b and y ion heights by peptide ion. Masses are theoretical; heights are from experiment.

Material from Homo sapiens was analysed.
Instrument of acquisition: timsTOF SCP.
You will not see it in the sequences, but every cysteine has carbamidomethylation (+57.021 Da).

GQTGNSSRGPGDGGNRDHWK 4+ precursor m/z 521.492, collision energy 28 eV
287.135=18.1 b3,
333.192=61.8 y2,
371.193=53.7 y5(2+),
456.725=84.6 y7(2+),
470.251=69.1 y3,
485.236=63.1 y8(2+),
542.750=100.0 y9(2+),
571.260=49.7 y10(2+),
619.787=41.6 y11(2+),
769.864=48.3 y14(2+),
807.354=58.4 b17(2+),
813.380=68.5 y15(2+),
855.422=60.4 y6,
912.443=27.5 y7,
1114.487=36.9 b12,
1238.566=15.4 y11

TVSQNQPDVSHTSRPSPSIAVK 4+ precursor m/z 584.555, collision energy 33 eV
246.181=32.3 y2,
317.218=37.9 y3,
416.214=48.7 b4,
430.302=31.5 y4,
571.830=36.2 y11(2+),
614.387=19.0 y6,
640.359=18.5 y12(2+),
658.315=37.9 b6,
683.875=50.4 y13(2+),
691.321=37.9 b13(2+),
701.419=57.8 y7,
733.410=45.3 y14(2+),
790.923=39.2 y15(2+),
798.472=27.6 y8,
839.450=100.0 y16(2+),
861.414=38.4 b16(2+),
903.479=41.8 y17(2+),
953.456=22.4 b18(2+),
1024.530=58.6 y19(2+),
1041.605=32.3 y10

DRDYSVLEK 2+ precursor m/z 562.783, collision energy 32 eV
276.155=38.0 y2,
387.162=51.4 b3,
389.239=68.2 y3,
488.308=34.6 y4,
550.226=82.7 b4,
637.258=45.2 b5,
736.326=43.0 b6,
738.403=26.8 y6,
849.410=100.0 b7,
853.430=23.5 y7,
978.453=39.1 b8

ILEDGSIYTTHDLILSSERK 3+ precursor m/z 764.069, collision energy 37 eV
227.175=49.5 b2,
356.218=61.3 b3,
416.748=57.2 y7(2+),
471.245=34.5 b4,
519.289=50.5 y4,
599.333=64.9 y10(2+),
606.321=41.7 y5,
700.381=66.5 y12(2+),
719.405=22.2 y6,
729.859=50.0 b13(2+),
781.912=100.0 y13(2+),
832.489=38.1 y7,
881.970=80.9 y15(2+),
910.481=59.8 y16(2+),
945.573=51.6 y8,
967.995=48.5 y17(2+),
1032.516=54.1 y18(2+),
1060.600=30.9 y9,
1089.058=4.6 y19(2+),
1298.706=29.4 y11

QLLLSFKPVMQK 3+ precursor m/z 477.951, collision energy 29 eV
301.670=64.1 y5(2+),
355.234=78.9 b3,
365.718=50.6 y6(2+),
406.212=75.6 y3,
468.318=34.0 b4,
482.768=45.5 y8(2+),
505.280=100.0 y4,
539.310=98.7 y9(2+),
595.852=68.0 y10(2+),
602.333=57.0 y5,
702.419=66.7 b6,
730.428=68.6 y6,
877.496=41.7 y7,
964.528=43.6 y8,
1077.613=47.4 y9

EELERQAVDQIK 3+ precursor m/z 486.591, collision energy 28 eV
259.092=35.1 b2,
260.197=22.8 y2,
301.679=29.0 y5(2+),
372.177=10.7 b3,
388.255=19.3 y3,
401.227=26.1 y7(2+),
428.712=29.0 b7(2+),
479.277=45.8 y8(2+),
503.282=92.5 y4,
543.799=100.0 y9(2+),
600.341=77.8 y10(2+),
602.351=58.8 y5,
656.331=27.0 b11(2+),
657.320=27.6 b5,
664.862=20.2 y11(2+),
673.388=28.7 y6,
801.446=15.4 y7,
856.416=13.2 b7,
1070.511=12.3 b9

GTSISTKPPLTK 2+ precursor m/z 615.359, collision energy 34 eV
246.108=100.0 b3,
248.160=41.2 y2,
361.245=53.4 y3,
446.225=64.2 b5,
458.297=70.9 y4,
547.272=71.6 b6,
555.350=87.8 y5,
675.367=14.9 b7,
683.445=70.9 y6,
772.420=54.1 b8,
784.493=87.8 y7,
869.473=16.2 b9,
871.525=85.8 y8,
982.557=23.0 b10,
984.609=85.2 y9,
1071.641=6.1 y10,
1083.604=35.1 b11

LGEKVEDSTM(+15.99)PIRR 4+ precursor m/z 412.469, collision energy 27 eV
271.182=60.4 y4(2+),
438.740=66.9 y7(2+),
496.253=99.4 y8(2+),
541.357=66.2 y4,
560.774=100.0 y9(2+),
610.309=82.5 y10(2+),
656.361=37.7 b6,
674.356=50.0 y11(2+),
771.388=59.1 b7,
789.440=30.5 y6